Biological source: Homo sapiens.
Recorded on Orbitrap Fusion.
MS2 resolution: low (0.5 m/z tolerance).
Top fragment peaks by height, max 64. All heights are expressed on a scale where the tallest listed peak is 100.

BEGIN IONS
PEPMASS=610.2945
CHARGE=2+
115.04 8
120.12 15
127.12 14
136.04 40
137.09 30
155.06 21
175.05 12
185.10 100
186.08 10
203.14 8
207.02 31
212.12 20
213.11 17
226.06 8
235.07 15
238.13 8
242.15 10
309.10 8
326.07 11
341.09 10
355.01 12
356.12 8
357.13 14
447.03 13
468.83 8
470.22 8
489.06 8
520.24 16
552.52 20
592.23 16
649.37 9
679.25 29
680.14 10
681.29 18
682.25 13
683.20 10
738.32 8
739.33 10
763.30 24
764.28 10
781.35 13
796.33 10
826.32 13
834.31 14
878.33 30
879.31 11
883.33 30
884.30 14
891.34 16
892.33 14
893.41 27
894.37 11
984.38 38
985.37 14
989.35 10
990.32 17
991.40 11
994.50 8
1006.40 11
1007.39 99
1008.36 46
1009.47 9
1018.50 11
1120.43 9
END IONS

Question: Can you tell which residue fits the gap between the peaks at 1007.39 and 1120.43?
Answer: That is a gap of 113.04, so it matches leucine or isoleucine (L/I) (residue mass 113.08).

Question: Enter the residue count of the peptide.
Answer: Residue count: 10.

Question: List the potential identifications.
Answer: VIEDNEYTAR(+10.01) - 99%

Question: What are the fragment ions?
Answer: y3 = 357.13; y4 = 520.24; y5 = 649.37; y6 = 763.30; y7 = 878.33; y8 = 1007.39; y9 = 1120.43; b2 = 213.11; y2-H2O = 238.13; y8-H2O = 989.35; y8-NH3 = 990.32; y1 or a2 = 185.10; imm Y = 136.04; y6 isotope = 764.28; y7 isotope = 879.31; y8-NH3 isotope = 991.40; y8 isotope = 1008.36

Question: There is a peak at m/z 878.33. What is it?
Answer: m/z 878.33: y7, the last 7 residues (DNEYTAR), charge 1+.

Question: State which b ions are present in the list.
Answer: b2.